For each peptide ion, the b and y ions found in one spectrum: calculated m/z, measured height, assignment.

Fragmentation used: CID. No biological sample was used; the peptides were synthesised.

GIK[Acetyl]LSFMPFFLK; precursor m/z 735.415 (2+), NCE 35
260.197 (4) "y2"
341.218 (50) "b3"
407.265 (5) "y3"
410.225 (2) "b7++"
454.302 (21) "b4"
458.752 (1) "b8++"
508.767 (5) "y8++"
541.334 (18) "b5"
554.334 (2) "y4"
565.309 (2) "y9++"
605.820 (1) "b10++"
650.362 (70) "y10++"
651.386 (67) "y5"
688.403 (19) "b6"
706.904 (9) "y11++"
782.427 (36) "y6"
819.443 (34) "b7"
916.496 (1) "b8"
929.495 (42) "y7"
1016.527 (100) "y8"
1063.564 (5) "b9"
1129.611 (68) "y9"
1210.633 (11) "b10"
1299.717 (3) "y10"
1323.717 (13) "b11"

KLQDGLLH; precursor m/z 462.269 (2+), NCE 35
156.077 (75) "y1"
242.186 (9) "b2"
243.140 (1) "b4++"
269.161 (18) "y2"
341.680 (1) "y6++"
370.245 (6) "b3"
382.245 (2) "y3"
398.222 (4) "y7++"
439.266 (58) "y4"
485.272 (40) "b4"
542.293 (2) "b5"
554.293 (22) "y5"
655.377 (16) "b6"
682.352 (22) "y6"
768.461 (100) "b7"
795.436 (52) "y7"

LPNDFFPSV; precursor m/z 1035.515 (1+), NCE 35
302.171 (2) "y3"
325.187 (1) "b3"
440.214 (9) "b4"
449.239 (7) "y4"
587.282 (13) "b5"
734.351 (100) "b6"
831.404 (3) "b7"
918.436 (10) "b8"
922.430 (5) "y8"

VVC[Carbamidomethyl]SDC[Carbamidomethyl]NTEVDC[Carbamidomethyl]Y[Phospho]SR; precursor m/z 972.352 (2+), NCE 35
359.175 (7) "b3"
446.207 (2) "b4"
505.181 (12) "y3"
555.202 (1) "y8++"
561.234 (9) "b5"
612.224 (2) "y9++"
665.211 (34) "y4"
721.264 (6) "b6"
780.238 (100) "y5"
793.268 (3) "y12++"
835.307 (9) "b7"
873.284 (88) "y13++"
879.307 (43) "y6"
922.818 (7) "y14++"
936.355 (11) "b8"
1008.349 (14) "y7"
1065.398 (19) "b9"
1109.397 (21) "y8"
1164.466 (31) "b10"
1223.440 (14) "y9"
1279.493 (12) "b11"
1383.470 (16) "y10"
1439.524 (6) "b12"
1498.497 (10) "y11"
1585.529 (17) "y12"
1682.553 (5) "b13"
1745.560 (1) "y13"

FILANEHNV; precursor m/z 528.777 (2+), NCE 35
261.160 (36) "b2"
369.188 (3) "y3"
374.244 (12) "b3"
398.701 (10) "y7++"
445.281 (7) "b4"
455.243 (2) "y8++"
470.238 (7) "b8++"
498.231 (6) "y4"
559.324 (2) "b5"
612.274 (18) "y5"
683.311 (29) "y6"
796.395 (100) "y7"
825.425 (2) "b7"

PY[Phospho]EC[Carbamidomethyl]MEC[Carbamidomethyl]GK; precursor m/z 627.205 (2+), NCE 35
204.134 (13) "y2"
312.628 (39) "y5++"
341.090 (72) "b2"
364.165 (7) "y3"
392.643 (5) "y6++"
457.164 (6) "y7++"
470.132 (63) "b3"
493.208 (10) "y4"
578.679 (75) "y8++"
630.163 (6) "b4"
761.203 (10) "b5"
784.279 (39) "y6"
890.246 (3) "b6"
913.321 (100) "y7"
1050.277 (14) "b7"
1107.298 (21) "b8"
1156.351 (38) "y8"